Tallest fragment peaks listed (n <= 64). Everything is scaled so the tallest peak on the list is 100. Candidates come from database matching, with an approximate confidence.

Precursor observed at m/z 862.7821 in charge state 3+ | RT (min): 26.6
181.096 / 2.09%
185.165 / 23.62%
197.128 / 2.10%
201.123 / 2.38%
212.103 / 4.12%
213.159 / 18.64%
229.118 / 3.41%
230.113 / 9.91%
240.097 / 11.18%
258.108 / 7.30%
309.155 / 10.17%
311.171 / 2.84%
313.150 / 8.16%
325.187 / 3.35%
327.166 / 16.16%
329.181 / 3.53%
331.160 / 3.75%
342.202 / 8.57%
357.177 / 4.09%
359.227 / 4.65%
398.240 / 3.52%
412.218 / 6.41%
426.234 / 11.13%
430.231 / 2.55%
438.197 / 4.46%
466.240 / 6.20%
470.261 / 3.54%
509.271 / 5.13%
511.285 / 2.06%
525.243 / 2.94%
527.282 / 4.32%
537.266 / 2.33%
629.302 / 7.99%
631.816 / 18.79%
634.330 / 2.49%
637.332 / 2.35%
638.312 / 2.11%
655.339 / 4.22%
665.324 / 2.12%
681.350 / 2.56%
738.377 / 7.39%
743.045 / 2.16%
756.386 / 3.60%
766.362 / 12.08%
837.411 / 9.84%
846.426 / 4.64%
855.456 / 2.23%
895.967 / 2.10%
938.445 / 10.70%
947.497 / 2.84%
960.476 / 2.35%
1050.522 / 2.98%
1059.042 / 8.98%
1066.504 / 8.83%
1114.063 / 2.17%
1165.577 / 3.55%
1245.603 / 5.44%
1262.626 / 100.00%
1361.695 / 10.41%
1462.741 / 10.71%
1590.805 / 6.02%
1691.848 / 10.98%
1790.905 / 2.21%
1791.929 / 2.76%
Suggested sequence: IVEQPTQVTQTVPVQTAHYYQR (very high)
Elemental formula: C115H180N32O36 | Precursor mass error: +0.3 ppm | Cleavages seen: 15 of 21 | Measured neutral mass: 2585.324 Da | Order not fixed by the main ion series: I1-V2, P5-Q7, T16-A17, Y20-R22
Fragment assignments:
* 466.240 = y3 +YQR
* 629.302 = y4 +Y
* 766.362 = y5 +H
* 938.445 = y7 +TA
* 1066.504 = y8 +Q
* 1165.577 = y9 +V
* 1262.626 = y10 +P
* 631.816 = y10(2+)
* 1361.695 = y11 +V
* 681.350 = y11(2+)
* 1462.741 = y12 +T
* 1590.805 = y13 +Q
* 1691.848 = y14 +T
* 846.426 = y14(2+)
* 1790.905 = y15 +V
* 895.967 = y15(2+)
* 1059.042 = y18(2+) +PTQ
* 213.159 = b2 +IV
* 342.202 = b3 +E
* 470.261 = b4 +Q
* 525.243 = y8-17(2+)
* 1245.603 = y10-17
* 1050.522 = y18-17(2+)
* 1114.063 = y19-18(2+)
* 185.165 = a2
* 197.128 = internal-VP
* 201.123 = internal-VT
* 212.103 = internal-TQ-18
* 229.118 = internal-VE
* 230.113 = internal-TQ
* 240.097 = internal-EQ-18
* 258.108 = internal-EQ
* 309.155 = internal-QPT-18
* 311.171 = internal-TQV-18
* 313.150 = internal-TQT-18
* 325.187 = internal-PVQ
* 327.166 = internal-QPT
* 329.181 = internal-TQV
* 331.160 = internal-TQT
* 357.177 = internal-VEQ
* 426.234 = internal-PTQV
* 430.231 = internal-TQVT
* 527.282 = internal-PTQVT
* 634.330 = internal-PVQTAH
* 655.339 = internal-PTQVTQ

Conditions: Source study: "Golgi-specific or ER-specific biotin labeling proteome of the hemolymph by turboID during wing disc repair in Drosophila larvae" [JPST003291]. Organism: Drosophila melanogaster. The sample: material: larval hemolymph; genotype: fat body Mgat2-V5-TurboID (Golgi-targeted); treatment: wing disc ablation. The protease used was trypsin. Setup: Q Exactive, HCD.